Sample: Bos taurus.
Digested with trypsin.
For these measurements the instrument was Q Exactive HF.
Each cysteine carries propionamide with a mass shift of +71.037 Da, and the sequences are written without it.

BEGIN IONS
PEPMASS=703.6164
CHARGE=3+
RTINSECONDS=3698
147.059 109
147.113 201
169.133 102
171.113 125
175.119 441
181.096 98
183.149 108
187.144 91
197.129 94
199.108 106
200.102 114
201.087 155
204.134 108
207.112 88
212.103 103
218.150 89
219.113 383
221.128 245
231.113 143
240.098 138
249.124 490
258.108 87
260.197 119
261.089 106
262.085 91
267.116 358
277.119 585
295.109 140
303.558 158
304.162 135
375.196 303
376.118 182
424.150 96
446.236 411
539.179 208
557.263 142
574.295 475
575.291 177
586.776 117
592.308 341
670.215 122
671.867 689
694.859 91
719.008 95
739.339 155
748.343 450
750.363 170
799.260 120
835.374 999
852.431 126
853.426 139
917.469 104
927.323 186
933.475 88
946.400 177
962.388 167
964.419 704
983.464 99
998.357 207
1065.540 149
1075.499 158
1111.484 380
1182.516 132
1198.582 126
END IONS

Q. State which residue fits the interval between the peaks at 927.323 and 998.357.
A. Taking the difference yields 71.034, in agreement with alanine (A), residue mass 71.037.

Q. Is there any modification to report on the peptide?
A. No, there is none to report.

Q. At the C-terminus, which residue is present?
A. R (arginine).

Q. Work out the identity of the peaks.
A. 175.119 [y1], 304.162 [y2], 375.196 [y3], 446.236 [y4], 574.295 [y5], 748.343 [y6], 835.374 [y7], 964.419 [y8], 1111.484 [y9], 1182.516 [y10], 295.109 [b2], 424.150 [b3], 539.179 [b4], 670.215 [b5], 799.260 [b6], 927.323 [b7], 998.357 [b8], 557.263 [y5-NH3], 946.400 [y8-H2O], 267.116 [a2], 200.102 [internal-QA], 201.087 [internal-AE], 219.113 [internal-AF], 240.098 [internal-EQ-H2O], 249.124 [internal-FE-CO], 258.108 [internal-EQ], 261.089 [internal-ME], 262.085 [internal-SC], 277.119 [internal-FE], 376.118 [internal-MED]

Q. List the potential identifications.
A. YMEDMEQAFESCQAAER (prob. 0.99)

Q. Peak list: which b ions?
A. b2, b3, b4, b5, b6, b7 and b8.

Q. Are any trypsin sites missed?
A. No site was missed.